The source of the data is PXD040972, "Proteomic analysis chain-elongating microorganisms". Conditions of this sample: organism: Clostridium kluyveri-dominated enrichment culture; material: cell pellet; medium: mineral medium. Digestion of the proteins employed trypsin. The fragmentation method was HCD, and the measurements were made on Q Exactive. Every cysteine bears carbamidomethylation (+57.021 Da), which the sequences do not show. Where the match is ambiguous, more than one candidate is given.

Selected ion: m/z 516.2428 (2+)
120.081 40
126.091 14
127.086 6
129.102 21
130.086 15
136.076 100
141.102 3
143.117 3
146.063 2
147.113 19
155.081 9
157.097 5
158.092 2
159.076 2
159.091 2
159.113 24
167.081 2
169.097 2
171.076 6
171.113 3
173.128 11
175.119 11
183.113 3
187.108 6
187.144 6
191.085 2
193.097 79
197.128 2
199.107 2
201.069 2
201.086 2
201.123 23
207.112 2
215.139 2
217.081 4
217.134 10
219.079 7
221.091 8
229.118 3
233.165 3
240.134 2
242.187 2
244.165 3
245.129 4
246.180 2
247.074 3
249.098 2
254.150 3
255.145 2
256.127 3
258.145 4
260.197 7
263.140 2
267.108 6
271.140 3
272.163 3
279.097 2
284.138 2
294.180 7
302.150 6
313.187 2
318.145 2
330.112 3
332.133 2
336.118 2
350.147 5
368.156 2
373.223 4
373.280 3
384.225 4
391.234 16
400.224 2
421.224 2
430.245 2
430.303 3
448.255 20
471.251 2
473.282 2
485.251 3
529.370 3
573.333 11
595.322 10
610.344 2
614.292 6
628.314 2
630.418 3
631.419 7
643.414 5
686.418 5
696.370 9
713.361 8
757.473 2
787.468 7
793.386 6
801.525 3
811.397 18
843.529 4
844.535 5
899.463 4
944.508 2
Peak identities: 147.113: y1, 294.180: y2, 391.234: y3, 448.255: y4, 595.322: y5, 696.370: y6, 811.397: y7, 221.091: b2, 336.118: b3, 129.102: y1-H2O, 130.086: y1-NH3, 373.223: y3-H2O, 430.245: y4-H2O, 793.386: y7-H2O, 193.097: a2, 127.086: internal GP-CO, 155.081: internal GP, 217.081: internal DT, 217.134: internal PF-CO, 245.129: internal PF, 279.097: internal YD, 302.150: internal FGP, 120.081: Imm-F, 136.076: Imm-Y
Peptide: GYDTFGPFK (confidence 99%)
Modifications: none
Elemental formula: C50H66N10O14
Calculated mass: 1030.4760 Da
Precursor error: -4.8 ppm
Bond coverage: 7 of 8
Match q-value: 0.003